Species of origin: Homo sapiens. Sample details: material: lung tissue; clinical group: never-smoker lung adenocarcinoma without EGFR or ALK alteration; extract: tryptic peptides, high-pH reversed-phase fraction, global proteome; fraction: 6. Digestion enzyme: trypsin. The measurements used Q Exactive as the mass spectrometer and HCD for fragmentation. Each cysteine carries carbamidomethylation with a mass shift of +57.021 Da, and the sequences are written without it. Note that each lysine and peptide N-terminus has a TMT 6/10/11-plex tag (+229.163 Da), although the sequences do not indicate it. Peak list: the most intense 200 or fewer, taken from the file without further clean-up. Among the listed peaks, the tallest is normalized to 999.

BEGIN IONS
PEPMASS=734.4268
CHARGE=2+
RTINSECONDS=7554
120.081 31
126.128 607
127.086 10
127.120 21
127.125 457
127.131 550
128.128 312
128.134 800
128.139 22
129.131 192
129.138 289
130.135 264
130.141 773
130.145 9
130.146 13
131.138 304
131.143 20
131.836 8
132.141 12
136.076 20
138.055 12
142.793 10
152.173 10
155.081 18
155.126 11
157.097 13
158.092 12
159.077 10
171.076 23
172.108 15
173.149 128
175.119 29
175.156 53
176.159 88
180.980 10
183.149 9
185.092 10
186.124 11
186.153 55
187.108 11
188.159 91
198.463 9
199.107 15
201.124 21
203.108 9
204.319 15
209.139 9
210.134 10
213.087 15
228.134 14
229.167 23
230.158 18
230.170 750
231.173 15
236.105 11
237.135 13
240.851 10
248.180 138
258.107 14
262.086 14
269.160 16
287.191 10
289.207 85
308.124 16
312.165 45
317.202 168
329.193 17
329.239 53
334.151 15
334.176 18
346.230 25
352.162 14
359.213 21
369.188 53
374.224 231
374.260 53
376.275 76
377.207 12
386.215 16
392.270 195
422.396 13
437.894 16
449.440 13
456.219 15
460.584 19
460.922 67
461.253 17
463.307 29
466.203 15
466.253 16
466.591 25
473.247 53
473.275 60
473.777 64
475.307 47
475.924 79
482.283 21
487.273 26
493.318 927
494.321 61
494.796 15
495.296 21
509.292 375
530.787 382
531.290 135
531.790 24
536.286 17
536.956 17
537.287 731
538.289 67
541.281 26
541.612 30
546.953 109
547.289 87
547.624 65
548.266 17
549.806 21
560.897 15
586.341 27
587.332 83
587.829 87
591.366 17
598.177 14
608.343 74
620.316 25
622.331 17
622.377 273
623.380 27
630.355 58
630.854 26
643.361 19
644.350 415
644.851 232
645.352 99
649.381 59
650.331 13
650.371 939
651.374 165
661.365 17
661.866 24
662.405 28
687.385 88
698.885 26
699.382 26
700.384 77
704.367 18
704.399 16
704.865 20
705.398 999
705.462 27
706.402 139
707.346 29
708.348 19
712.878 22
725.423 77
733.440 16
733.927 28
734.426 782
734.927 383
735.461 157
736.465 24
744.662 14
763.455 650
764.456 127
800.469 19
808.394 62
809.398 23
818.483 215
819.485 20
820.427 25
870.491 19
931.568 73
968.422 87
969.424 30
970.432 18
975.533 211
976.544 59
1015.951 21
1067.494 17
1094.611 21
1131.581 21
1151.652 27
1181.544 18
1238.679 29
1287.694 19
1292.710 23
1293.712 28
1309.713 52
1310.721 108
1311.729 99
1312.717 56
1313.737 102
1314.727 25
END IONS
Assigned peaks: no ion series assigned
Proposed sequence: not identified
Observed mass: 1466.839 Da